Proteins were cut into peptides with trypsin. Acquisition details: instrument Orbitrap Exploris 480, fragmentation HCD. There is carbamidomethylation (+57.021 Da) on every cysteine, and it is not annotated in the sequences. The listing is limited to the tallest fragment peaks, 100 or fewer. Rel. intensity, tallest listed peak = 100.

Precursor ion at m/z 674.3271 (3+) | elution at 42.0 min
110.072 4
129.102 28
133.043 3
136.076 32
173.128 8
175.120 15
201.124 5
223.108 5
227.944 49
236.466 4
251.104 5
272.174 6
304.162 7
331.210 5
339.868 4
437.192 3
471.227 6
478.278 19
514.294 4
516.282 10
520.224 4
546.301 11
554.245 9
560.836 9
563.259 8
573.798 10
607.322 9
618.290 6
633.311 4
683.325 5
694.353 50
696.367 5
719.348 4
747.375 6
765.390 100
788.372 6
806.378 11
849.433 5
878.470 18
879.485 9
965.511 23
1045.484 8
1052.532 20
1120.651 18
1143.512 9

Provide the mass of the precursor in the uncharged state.
That works out to 2019.959 Da: (m/z − 1.00728) × 3.

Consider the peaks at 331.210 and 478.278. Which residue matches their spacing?
Observed difference: 147.068. Matching residue: phenylalanine (F). Residue mass: 147.068.

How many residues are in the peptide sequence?
Its length is 19 residues.

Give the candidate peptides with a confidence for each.
VGKM(+15.99)DATSYSSIASEFGVR (prob. 99%)

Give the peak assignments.
m/z 129.102: a2
m/z 136.076: imm Y
m/z 173.128: internal SI-CO
m/z 175.120: y1
m/z 201.124: internal SI
m/z 223.108: internal SY-CO
m/z 251.104: internal SY
m/z 304.162: y5++
m/z 331.210: y3
m/z 478.278: y4
m/z 520.224: b10-NH3++
m/z 563.259: b11-H2O++
m/z 607.322: y5
m/z 618.290: b6
m/z 694.353: y6
m/z 719.348: b7
m/z 747.375: y7-H2O
m/z 765.390: y7
m/z 788.372: b8-H2O
m/z 806.378: b8
m/z 878.470: y8
m/z 965.511: y9
m/z 1052.532: y10
m/z 1143.512: b11

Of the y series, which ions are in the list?
y1, y3, y4, y5, y6, y7, y8, y9 and y10.

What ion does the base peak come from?
m/z 765.390 is identified as y7, representing the last 7 residues (ASEFGVR), charge 1+.